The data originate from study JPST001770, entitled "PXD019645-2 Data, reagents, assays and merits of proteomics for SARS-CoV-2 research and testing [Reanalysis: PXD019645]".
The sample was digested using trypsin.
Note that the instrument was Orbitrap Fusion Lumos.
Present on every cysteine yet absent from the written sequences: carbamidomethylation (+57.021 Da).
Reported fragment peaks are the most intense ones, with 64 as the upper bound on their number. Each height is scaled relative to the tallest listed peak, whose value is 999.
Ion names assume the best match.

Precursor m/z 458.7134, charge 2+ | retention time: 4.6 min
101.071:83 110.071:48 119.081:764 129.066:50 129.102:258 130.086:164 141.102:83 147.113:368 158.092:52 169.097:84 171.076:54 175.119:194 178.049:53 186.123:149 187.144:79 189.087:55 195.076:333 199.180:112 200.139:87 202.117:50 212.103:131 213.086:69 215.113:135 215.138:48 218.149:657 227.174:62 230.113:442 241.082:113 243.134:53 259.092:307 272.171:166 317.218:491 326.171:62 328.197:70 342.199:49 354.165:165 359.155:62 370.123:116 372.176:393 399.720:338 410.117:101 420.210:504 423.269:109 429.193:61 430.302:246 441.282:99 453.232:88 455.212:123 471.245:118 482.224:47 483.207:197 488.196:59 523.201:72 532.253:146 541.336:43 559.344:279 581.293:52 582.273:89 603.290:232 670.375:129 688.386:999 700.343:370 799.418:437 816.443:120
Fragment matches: 175.119 = y1 +R, 272.171 = y2 +P, 532.253 = y4 +ME, 603.290 = y5 +A, 700.343 = y6 +P, 158.092 = y1-NH3, 189.087 = a2
Candidates:
  TDPAMEPR [90%]
Modified residues: none; Formula: C37H61N11O14S; Error: +0.3 ppm; Backbone bonds with an ion: 5 of 7